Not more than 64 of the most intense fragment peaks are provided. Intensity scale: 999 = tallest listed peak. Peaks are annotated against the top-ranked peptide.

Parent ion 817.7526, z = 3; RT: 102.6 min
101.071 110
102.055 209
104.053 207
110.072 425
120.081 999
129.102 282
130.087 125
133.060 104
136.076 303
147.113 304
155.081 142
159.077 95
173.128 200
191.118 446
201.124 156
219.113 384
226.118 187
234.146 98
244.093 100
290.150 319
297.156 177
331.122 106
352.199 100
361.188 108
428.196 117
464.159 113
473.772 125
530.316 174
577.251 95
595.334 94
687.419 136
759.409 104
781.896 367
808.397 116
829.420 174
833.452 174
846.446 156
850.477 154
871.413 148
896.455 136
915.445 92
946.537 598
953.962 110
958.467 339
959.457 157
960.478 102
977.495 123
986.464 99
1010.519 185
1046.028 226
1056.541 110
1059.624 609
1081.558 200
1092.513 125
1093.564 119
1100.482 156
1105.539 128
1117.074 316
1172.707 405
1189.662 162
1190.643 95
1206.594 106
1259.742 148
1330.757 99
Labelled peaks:
  147.113 y1 +K
  759.409 y6
  846.446 y7 +S
  977.495 y8 +M
  1092.513 y9 +D
  896.455 y15^2
  953.962 y16^2 +D
  1010.519 y17^2 +L
  1046.028 y18^2 +A
  1081.558 y19^2 +A
  1117.074 y20^2 +A
  219.113 b2 +AF
  290.150 b3 +A
  361.188 b4 +A
  129.102 y1-H2O
  130.087 y1-NH3
  829.420 y7-NH3
  191.118 a2
  173.128 internal SI-CO
  201.124 internal SI
  101.071 imm Q
  102.055 imm E
  104.053 imm M
  110.072 imm H
  120.081 imm F
Leading candidate: AFAAALDERSTLLDMSSIFHQK
Estimated confidence: near certain, 99%
Molecular formula: C108H171N29O34S | Precursor error: +3.9 ppm | Intensity explained: 48% | Backbone bonds with an ion: 11 of 21 | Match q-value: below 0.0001 | Protein: Triple functional domain protein (Trio, Q0KL02) | Residues whose order the peaks leave open: A1-F2, E8-L13, S17-Q21

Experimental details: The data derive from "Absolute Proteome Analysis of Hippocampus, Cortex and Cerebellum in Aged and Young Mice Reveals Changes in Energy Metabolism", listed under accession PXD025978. The sample was obtained from Mus musculus. Experimental condition: strain: C57BL/10J; extract: SDS lysate, MED FASP LysC and trypsin digest. Peptides were produced with trypsin as the protease. The instrument was Q Exactive HF, and the fragmentation method was HCD.